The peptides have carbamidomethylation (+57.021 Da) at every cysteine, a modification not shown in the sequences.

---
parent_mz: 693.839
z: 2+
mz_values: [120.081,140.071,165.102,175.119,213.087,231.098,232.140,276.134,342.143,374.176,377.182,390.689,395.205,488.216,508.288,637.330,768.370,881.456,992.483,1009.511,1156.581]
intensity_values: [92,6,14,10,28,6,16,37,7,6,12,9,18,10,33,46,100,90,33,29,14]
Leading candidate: ETFQLMELYGR (confidence 0.99)
Chemical formula: C62H95N15O19S; Cleavages seen: 9 of 10; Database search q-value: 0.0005; Observed mass: 1385.663 Da; Order taken from the database: E1-T2
Interpreted peaks:
ion	m/z
y1	175.12
y2	232.14
y3	395.21
y4	508.29
y5	637.33
y6	768.37
y7	881.46
y8	1009.51
y9	1156.58
b2	231.10
b8	992.48
b2-H2O	213.09
b4-H2O	488.22
internal FQ	276.13
internal LME	374.18
internal TFQ	377.18
immonium F	120.08

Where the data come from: This one is from Rattus norvegicus. Sample conditions: method: nanoLC-MS/MS, data-dependent acquisition, label-free. Proteolytic enzyme: trypsin.